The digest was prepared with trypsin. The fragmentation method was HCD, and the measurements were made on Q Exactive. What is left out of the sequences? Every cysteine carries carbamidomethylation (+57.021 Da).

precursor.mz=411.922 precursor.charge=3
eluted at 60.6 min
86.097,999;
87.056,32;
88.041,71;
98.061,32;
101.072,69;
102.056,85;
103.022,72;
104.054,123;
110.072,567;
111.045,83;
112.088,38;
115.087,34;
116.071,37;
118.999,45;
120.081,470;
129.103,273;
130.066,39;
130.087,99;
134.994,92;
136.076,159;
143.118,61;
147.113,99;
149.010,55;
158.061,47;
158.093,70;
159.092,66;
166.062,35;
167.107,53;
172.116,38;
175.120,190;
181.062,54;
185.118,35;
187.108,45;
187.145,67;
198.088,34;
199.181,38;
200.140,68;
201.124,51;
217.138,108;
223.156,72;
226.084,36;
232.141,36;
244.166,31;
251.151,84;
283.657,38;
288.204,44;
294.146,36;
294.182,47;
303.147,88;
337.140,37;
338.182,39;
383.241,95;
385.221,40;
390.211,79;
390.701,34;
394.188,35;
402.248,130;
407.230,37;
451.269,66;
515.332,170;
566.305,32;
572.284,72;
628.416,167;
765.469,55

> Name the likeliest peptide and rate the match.
QNLIHIINLR (99%)

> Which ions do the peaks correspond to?
86.097 immonium L/I | 87.056 immonium N | 101.072 a1 | 110.072 immonium H | 112.088 immonium R-NH3 | 158.093 y1-NH3 | 175.120 y1 | 223.156 internal IH-CO | 226.084 b2-NH3 | 251.151 internal IH | 288.204 y2 | 338.182 b3-H2O | 383.241 y6^2 | 385.221 y3-NH3 | 402.248 y3 | 451.269 b4-H2O | 515.332 y4 | 628.416 y5 | 765.469 y6

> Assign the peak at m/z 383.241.
The ion y6^2 accounts for m/z 383.241: the last 6 residues (HIINLR), charge 2+.

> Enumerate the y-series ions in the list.
y1, y2, y3, y4, y5 and y6.

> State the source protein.
Small ribosomal subunit protein uS2 (rpsB, Q1Q2J5, Kuenenia stuttgartiensis), residues 35 to 44.